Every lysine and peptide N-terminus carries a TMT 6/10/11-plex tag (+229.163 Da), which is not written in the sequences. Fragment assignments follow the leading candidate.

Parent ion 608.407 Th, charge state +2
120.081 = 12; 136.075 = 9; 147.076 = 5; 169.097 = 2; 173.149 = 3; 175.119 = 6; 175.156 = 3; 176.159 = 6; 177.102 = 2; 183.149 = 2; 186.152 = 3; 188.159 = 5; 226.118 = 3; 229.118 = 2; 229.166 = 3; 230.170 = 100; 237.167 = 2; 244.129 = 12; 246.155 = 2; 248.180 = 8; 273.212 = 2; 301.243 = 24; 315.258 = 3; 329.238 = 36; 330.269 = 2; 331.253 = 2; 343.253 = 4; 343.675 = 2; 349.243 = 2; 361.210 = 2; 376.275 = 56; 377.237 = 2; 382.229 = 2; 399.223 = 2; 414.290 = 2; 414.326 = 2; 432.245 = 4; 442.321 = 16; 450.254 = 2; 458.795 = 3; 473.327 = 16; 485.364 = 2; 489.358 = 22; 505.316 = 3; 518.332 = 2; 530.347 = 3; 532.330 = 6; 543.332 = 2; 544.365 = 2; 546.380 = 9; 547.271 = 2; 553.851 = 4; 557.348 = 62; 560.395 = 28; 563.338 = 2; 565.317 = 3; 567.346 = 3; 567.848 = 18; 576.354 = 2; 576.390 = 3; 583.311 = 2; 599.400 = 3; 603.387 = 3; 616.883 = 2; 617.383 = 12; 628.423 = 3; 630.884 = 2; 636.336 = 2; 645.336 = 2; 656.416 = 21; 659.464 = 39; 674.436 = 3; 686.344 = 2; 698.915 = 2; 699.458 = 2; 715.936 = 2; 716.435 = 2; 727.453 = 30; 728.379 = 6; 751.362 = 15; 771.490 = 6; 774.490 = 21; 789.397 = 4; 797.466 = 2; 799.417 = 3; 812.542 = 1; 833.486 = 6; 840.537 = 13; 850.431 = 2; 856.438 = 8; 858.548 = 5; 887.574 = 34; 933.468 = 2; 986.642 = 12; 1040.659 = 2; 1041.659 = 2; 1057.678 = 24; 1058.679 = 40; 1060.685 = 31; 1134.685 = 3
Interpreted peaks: 229.118 -> internal-LD | 230.170 -> cleaved tag | 301.243 -> a1 | 329.238 -> b1 | 376.275 -> y1 | 399.223 -> internal-LDVA | 414.326 -> a2 | 442.321 -> b2 | 489.358 -> y2 | 557.348 -> b3 | 560.395 -> y3 | 599.400 -> prec-H2O^2 | 628.423 -> a4 | 656.416 -> b4 | 659.464 -> y4 | 699.458 -> a5 | 727.453 -> b5 | 774.490 -> y5 | 812.542 -> a6 | 840.537 -> b6 | 887.574 -> y6
Possible peptides:
1. VLDVALK (confidence 99%)
Mods: only the fixed ones | Protein: HECT-type E3 ubiquitin transferase (HUWE1, X2JF73) | Residues: 1015-1021 | Measured neutral mass: 1214.799 Da

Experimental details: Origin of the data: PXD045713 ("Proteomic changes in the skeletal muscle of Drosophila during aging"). organism=Drosophila melanogaster. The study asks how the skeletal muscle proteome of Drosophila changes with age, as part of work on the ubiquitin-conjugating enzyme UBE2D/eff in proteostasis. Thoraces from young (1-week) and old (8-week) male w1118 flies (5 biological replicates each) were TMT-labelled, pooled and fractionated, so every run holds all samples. Conditions of this sample: run type: fraction series; strain: w1118; material: thorax (skeletal muscle), male; mixed conditions: age 1 week and 8 weeks; fraction: 3. Digested with trypsin. Instrument: Orbitrap Fusion; fragmentation: HCD.